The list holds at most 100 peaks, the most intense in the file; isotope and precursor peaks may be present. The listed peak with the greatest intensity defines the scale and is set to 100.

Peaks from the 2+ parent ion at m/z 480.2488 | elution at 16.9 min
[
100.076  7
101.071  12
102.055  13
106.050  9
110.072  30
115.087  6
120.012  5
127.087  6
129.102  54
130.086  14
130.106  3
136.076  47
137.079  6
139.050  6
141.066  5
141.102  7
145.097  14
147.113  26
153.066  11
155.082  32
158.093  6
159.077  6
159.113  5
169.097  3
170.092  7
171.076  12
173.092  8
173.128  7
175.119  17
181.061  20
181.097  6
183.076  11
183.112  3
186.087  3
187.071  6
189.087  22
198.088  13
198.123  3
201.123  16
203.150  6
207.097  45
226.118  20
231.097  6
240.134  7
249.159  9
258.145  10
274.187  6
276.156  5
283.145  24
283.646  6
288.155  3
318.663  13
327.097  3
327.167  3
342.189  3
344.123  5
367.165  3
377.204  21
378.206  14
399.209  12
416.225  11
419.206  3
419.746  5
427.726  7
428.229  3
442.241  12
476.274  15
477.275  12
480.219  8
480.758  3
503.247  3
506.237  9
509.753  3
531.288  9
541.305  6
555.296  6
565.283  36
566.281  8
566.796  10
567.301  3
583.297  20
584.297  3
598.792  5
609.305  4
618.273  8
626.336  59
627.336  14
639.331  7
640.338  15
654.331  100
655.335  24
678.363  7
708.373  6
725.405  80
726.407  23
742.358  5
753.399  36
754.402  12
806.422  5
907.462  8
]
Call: RGGAGPSAVTS - 0.99
Modified residues: none | Formula: C38H66N14O15 | Order not fixed by the main ion series: R1-A4, P6-S7
Marked peaks: 654.331: b8 | 725.405: a9 | 626.336: a8 | 207.097: y2 | 565.283: b7-H2O | 753.399: b9 | 283.145: b7-H2O²⁺ | 655.335: b8+i | 726.407: a9+i | 189.087: y2-H2O | 377.204: y4 | 583.297: b7 | 226.118: AGP internal | 627.336: a8+i | 318.663: b8-H2O²⁺ | 399.209: b5 | 754.402: b9+i | 258.145: SAV internal | 106.050: y1 | 427.726: b10²⁺ | 240.134: SAV-H2O internal | 283.646: b7-H2O²⁺+i | 555.296: a7 | 186.087: GGA internal | 428.229: b10²⁺+i | 342.189: b4 | 288.155: y3-H2O | 584.297: b7+i

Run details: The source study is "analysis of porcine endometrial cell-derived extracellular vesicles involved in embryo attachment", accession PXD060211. organism=Sus scrofa domesticus. The sample: strain: primary endometrial cells; material: extracellular vesicles from cell culture medium; medium: DMEM without fetal bovine serum. Proteins were digested with trypsin. Tandem mass spectra were obtained on Q Exactive.